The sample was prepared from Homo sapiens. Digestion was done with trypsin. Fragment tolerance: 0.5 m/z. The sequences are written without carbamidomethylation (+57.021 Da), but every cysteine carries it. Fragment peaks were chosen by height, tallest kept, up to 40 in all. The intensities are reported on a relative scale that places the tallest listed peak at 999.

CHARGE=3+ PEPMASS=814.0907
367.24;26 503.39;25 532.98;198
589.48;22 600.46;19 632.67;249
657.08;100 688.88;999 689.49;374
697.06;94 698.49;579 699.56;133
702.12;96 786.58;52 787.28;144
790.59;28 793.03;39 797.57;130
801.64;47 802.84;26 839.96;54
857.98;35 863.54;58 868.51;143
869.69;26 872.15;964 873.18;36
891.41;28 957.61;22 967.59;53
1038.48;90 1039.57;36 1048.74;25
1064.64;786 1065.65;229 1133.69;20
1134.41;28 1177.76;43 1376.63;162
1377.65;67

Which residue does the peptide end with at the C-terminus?
The residue is arginine (R).

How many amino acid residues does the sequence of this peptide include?
Residues: 21.

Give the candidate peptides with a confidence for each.
1. M[+15.9949]AQRPYQM[+15.9949]PQLPVAVPQQGLR: 0.99

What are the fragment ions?
503.39 is b4, 532.98 is y10++, 589.48 is y11++, 600.46 is b5, 632.67 is b10++, 688.88 is b11++, 698.49 is y6, 699.56 is y6 isotope, 702.12 is y13++, 787.28 is b13++, 797.57 is y7, 839.96 is y15++, 868.51 is y8, 869.69 is y8 isotope, 872.15 is b15++, 891.41 is b7, 967.59 is y9, 1038.48 is b8, 1048.74 is b18++, 1064.64 is y10, 1065.65 is y10 isotope, 1177.76 is y11, 1376.63 is b11, 1377.65 is b11 isotope

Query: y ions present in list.
y6, y7, y8, y9, y10, y11, y13 and y15.

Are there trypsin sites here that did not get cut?
Missed sites: 0.